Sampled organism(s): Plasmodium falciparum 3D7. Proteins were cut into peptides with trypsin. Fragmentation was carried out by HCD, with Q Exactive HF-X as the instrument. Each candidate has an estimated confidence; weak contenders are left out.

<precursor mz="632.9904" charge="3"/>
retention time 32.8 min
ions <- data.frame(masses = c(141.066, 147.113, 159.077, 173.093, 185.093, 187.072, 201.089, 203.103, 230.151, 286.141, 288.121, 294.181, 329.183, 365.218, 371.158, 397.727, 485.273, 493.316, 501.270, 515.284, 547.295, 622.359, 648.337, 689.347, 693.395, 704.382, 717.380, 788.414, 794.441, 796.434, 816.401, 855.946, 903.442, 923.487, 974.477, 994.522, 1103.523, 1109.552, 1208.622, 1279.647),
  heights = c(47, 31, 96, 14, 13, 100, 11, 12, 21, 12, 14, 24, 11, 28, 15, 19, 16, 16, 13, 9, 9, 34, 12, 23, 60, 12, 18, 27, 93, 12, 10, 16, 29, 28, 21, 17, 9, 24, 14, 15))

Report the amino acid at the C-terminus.
It is lysine (K).

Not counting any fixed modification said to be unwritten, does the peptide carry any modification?
No modification to report.

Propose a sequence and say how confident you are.
GETTTKAVDAETAEKAFK, probability 99%

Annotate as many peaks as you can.
y1 (147.113) | a2 (159.077) | internal TA (173.093) | internal TT-H2O (185.093) | b2 (187.072) | internal AE (201.089) | internal TT (203.103) | internal TK (230.151) | internal AVD (286.141) | b3 (288.121) | y2 (294.181) | internal AEK (329.183) | y3 (365.218) | b4-H2O (371.158) | y7^2 (397.727) | y4 (493.316) | y5 (622.359) | b7 (689.347) | y6 (693.395) | y13^2 (704.382) | b8 (788.414) | y7 (794.441) | y16^2 (855.946) | b9 (903.442) | y8 (923.487) | b10 (974.477) | y9 (994.522) | b11 (1103.523) | y10 (1109.552) | y11 (1208.622) | y12 (1279.647)

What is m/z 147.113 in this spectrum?
m/z 147.113, ion y1, the last residue (K), charge 1+.

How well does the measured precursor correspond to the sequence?
Theory gives m/z 632.9898; the error is then +0.9 ppm.

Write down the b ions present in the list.
b2, b3, b7, b8, b9, b10 and b11.